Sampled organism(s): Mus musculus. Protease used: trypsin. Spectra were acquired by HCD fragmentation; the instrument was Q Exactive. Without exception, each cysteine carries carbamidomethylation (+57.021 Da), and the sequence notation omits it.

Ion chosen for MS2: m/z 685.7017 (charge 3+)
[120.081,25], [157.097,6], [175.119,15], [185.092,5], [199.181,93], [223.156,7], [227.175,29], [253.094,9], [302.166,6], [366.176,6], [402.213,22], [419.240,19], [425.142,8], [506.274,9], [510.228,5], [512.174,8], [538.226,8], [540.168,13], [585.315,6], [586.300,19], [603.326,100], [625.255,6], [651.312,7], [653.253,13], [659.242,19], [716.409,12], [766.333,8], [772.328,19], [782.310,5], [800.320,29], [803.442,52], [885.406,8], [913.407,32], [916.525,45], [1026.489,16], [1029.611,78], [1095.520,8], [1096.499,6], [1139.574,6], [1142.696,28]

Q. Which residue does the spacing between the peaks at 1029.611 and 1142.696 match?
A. Observed difference: 113.085. Matching residue: leucine or isoleucine (L/I). Residue mass: 113.084.

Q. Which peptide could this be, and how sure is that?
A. LLFDGDDHILISIPSPFR
Conf.: 99%
Could also be: none found

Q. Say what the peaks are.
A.
y5 603.326
a2 199.181
y9 1029.611
y7 803.442
y8 916.525
b8 913.407
b2 227.175
y10 1142.696
imm(F) 120.081
y3-NH3 402.213
y5-NH3 586.300
y3 419.240
b9 1026.489
y1 175.119
y6 716.409
y4 506.274
int. DH 253.094
int. GDDH 425.142
a8 885.406
b10 1139.574
y5^2 302.166
y5-H2O 585.315
int. PS-CO 157.097
int. DHI 366.176
int. PS 185.092

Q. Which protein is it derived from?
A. Mucin-2 (Fcgbpl1, E9PVG8), residues 2138 to 2155.

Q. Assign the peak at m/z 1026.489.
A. At m/z 1026.489 the ion is b9, which denotes the first 9 residues (LLFDGDDHI), charge 1+.